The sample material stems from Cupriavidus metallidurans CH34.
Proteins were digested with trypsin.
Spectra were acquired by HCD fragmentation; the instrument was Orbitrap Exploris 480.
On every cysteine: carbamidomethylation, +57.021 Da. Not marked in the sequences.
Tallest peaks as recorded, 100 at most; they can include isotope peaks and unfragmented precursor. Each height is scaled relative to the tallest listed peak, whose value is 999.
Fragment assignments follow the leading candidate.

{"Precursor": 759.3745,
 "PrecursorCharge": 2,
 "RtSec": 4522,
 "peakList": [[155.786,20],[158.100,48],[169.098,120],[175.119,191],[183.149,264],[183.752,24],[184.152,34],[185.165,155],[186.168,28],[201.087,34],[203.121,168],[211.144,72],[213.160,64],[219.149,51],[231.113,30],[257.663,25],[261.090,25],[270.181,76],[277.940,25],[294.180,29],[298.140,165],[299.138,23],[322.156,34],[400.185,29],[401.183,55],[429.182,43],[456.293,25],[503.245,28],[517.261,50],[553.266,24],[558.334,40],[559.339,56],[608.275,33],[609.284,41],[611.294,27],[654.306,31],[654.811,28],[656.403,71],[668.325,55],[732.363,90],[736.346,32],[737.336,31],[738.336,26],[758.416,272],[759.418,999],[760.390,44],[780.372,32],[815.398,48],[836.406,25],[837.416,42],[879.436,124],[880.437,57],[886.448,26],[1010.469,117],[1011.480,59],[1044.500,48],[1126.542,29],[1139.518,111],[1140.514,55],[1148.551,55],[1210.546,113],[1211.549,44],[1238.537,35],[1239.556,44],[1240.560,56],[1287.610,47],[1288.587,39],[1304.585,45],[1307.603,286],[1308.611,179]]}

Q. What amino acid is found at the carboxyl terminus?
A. It is arginine (R).

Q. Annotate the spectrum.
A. 175.119 y1+; 732.363 y6+; 879.436 y7+; 1010.469 y8+; 1139.518 y9+; 1210.546 y10+; 1307.603 y11+; 654.306 y11++; 211.144 b2+; 183.149 a2+; 298.140 internal-PAE; 429.182 internal-PAEM; 184.152 a2+ M+1; 654.811 y11++ M+1; 880.437 y7+ M+1; 1011.480 y8+ M+1; 1140.514 y9+ M+1; 1211.549 y10+ M+1; 1308.611 y11+ M+1

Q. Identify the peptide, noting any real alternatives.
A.
  PIPAEMFTQQAER: confident, 99%

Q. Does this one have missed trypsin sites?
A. It has none.

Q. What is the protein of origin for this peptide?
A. Trigger factor (tig, Q1LM61), residues 346 to 358.

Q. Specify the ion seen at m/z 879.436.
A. Identity of m/z 879.436: y7+ - the last 7 residues (FTQQAER), charge 1+.